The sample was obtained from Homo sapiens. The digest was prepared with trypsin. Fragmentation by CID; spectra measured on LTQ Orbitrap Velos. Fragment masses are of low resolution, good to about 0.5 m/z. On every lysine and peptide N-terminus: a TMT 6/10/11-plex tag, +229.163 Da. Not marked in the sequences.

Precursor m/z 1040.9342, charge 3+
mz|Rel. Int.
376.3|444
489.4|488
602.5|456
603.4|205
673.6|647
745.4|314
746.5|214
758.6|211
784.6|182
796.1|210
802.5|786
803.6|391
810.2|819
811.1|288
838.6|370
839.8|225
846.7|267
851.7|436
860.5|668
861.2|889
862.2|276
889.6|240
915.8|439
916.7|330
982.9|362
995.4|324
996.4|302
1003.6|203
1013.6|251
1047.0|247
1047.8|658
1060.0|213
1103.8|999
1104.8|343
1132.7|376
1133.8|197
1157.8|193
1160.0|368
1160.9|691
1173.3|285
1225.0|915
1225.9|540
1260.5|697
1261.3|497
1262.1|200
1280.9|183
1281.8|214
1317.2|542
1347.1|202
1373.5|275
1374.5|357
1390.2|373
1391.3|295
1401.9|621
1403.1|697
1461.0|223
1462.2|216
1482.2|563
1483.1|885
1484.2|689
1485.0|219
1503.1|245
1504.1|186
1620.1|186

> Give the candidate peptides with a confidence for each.
1. LSMSQLNEKETPFELIEALLK | 0.99

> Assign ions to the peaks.
b15^2+	1103.8
b17^2+	1225.0
b10^2+	810.2
y5	802.5
b18^2+	1260.5
b11^2+	860.5
y4	673.6
y10	1401.9
b19^2+	1317.2
y2	489.4
y3	602.5
y1	376.3
y6	915.8
b11-H2O^2+	851.7
y5 iso1	803.6
b8	1132.7
y20^2+	1390.2
b16^2+	1160.0
b13^2+	982.9
y6 iso1	916.7
y13^2+	995.4
y16^2+	1173.3
b20^2+	1373.5
b14^2+	1047.0
y11	1503.1
b6	889.6
y14^2+	1060.0
y3 iso1	603.4
b7	1003.6
b8 iso1	1133.8
y8	1157.8
y11 iso1	1504.1
y18^2+	1280.9
y5-H2O	784.6

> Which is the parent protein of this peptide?
ATP-dependent RNA helicase A (DHX9, Q08211), residues 622 to 642.